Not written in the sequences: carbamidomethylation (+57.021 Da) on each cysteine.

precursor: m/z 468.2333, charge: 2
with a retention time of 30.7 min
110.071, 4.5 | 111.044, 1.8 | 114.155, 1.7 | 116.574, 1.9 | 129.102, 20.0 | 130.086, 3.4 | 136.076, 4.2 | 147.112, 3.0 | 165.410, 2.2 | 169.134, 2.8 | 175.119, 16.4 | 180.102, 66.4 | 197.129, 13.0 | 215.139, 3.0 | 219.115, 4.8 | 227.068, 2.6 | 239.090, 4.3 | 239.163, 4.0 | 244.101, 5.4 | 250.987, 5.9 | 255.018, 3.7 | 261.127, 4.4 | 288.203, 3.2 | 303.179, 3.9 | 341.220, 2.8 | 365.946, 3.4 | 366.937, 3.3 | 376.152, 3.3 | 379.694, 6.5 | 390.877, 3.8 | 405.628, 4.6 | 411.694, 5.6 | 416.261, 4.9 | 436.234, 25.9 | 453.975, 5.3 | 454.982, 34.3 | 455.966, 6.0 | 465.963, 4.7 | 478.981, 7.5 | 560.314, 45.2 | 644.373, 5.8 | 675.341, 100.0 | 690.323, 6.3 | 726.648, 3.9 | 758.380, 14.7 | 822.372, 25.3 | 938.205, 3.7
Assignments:
- 175.119: y1 +R
- 303.179: y2 +Q
- 416.261: y3 +L
- 560.314: y5 +GS
- 675.341: y6 +D
- 822.372: y7 +M[+15.9949]
- 411.694: y7^2+
- 261.127: b2 +LM[+15.9949]
- 376.152: b3 +D
- 758.380: y7-CH4SO
- 379.694: y7-CH4SO^2+
- 197.129: b2-CH4SO
- 436.234: precursor-CH4SO^2+
Ranked matches:
#1 LM[+15.9949]DGSLQR - 99%
Modified residues: oxidation on M2
Calculated monoisotopic mass: 934.4542 Da
Error: -2.3 ppm
Explained intensity: 52%
Bond coverage: 6 of 7
Protein: Mitogen-activated protein kinase kinase kinase 4 (MAP3K4, Q9Y6R4)
Position in protein: 549-556

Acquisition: Derived from Homo sapiens. Proteolytic enzyme: trypsin. Note that fragmentation was by HCD.